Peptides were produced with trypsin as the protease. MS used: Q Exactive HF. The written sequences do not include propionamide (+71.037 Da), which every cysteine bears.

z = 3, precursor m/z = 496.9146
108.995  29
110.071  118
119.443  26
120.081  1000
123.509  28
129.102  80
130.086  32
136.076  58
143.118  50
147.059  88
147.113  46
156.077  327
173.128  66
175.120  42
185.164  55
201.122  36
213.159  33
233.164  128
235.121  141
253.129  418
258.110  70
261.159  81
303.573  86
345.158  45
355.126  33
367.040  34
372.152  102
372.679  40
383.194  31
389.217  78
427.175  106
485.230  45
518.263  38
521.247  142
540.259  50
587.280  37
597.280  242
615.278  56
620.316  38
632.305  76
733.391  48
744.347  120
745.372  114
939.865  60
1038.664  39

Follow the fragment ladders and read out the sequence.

Precursor record: m/z 496.9146 | charge 3+ | neutral mass 1487.722 Da.

Take water plus a proton (19.018) as the start and read the y series from the C-terminus:
y1 156.077: +137.059 = H
y2 253.129: +97.052 = P
y3 427.175: +174.046 = C(+71.04)
y4 540.259: +113.084 = L/I
y5 597.280: +57.021 = G
y6 744.347: +147.067 = F
Gap from the last y ion to MH+: 744.38 = an unassigned stretch

b ladder from the N-terminus, baseline proton = 1.007:
b2 261.159: +260.152 = a gap that could be F + L/I
b3 389.217: +128.058 = Q
b4 518.263: +129.046 = E
b5 632.305: +114.042 = N

Across the two ladders, b 632.305 to the complement of y 744.347: 113.08 = L/I

These steps get as far as [gap 260.152]QENLFGLCPH, leaving the gaps open. Leu and Ile weigh the same, so both are written L.

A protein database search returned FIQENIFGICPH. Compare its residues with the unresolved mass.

The gap of 260.152 is FI, calculated 260.152.
Calculated mass 1487.723 Da; observed 1487.722 Da.

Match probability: 99%
Peak labels: 110.071 is imm. H, 120.081 is imm. F, 156.077 is y1, 233.164 is a2, 235.121 is y2-H2O, 253.129 is y2, 258.110 is int. QE, 261.159 is b2, 345.158 is int. GIC, 372.152 is int. QEN, 372.679 is y6 2+, 389.217 is b3, 427.175 is y3, 518.263 is b4, 540.259 is y4, 597.280 is y5, 615.278 is b5-NH3, 632.305 is b5, 744.347 is y6